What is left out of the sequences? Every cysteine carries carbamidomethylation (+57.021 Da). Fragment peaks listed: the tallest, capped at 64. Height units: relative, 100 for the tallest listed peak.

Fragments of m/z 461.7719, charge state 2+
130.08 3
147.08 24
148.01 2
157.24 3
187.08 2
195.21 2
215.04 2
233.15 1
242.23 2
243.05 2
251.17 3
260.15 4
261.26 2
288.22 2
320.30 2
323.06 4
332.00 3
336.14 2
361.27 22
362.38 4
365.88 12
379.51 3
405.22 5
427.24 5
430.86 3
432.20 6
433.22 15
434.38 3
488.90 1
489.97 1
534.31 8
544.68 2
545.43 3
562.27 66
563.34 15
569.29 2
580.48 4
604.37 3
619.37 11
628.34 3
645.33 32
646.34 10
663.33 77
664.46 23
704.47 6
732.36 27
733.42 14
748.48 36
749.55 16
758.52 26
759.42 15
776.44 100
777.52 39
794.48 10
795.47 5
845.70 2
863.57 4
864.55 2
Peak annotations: 147.08 y1 +K | 260.15 y2 +I | 361.27 y3 +T | 433.22 b3 +RYL | 562.27 b4 +E | 663.33 b5 +T | 776.44 b6 +I | 130.08 y1-NH3 | 645.33 b5-H2O | 758.52 b6-H2O | 405.22 a3 | 534.31 a4 | 362.38 y3+i | 434.38 b3+i | 563.34 b4+i | 664.46 b5+i | 777.52 b6+i
Peptide call: RYLETIK (prob. 0.98)
Mods: none; Elemental formula: C42H71N11O12; Calculated monoisotopic mass: 921.5284 Da; Mass error: +1.0 ppm; Bonds covered: 4 of 6; Neutral mass: 921.529 Da; Order taken from the database: R1-L3

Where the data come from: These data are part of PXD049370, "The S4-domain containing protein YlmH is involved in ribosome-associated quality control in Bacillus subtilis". The sample comes from Bacillus subtilis subsp. subtilis str. 168. Experimental condition: strain: 168; material: cells; medium: LB; extract: anti-FLAG affinity pull-down, in-gel tryptic digest. The sample was digested using trypsin. For these measurements the instrument was Q Exactive Plus. Fragment masses are of low resolution, good to about 0.5 m/z.